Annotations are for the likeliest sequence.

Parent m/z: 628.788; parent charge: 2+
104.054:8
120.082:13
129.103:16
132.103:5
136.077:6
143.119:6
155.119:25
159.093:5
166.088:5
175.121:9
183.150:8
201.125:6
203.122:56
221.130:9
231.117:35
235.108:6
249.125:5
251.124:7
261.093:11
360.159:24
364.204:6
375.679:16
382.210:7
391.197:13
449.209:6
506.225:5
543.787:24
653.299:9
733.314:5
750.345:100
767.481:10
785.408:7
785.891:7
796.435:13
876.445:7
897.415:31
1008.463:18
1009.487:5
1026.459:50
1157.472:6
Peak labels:
104.054 → Imm-M
120.082 → Imm-F
175.121 → y1
203.122 → a2
231.117 → b2
261.093 → ME internal
360.159 → b3
375.679 → y6++
391.197 → y3
449.209 → y7++
506.225 → y4
653.299 → y5
733.314 → y6-NH3
750.345 → y6
897.415 → y7
1008.463 → y8-H2O
1026.459 → y8
1157.472 → y9
Possible peptides:
  VMEFPFDSER: confident
Elemental formula: C56H81N13O18S
Calculated monoisotopic mass: 1255.5543 Da
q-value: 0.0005
Measured neutral mass: 1255.561 Da

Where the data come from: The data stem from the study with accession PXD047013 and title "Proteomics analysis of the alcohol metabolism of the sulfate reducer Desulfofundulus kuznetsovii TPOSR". The sample analysed here came from Desulfofundulus sp. TPOSR. For digestion, trypsin was used. How were the spectra acquired? On Orbitrap Exploris 480, using HCD.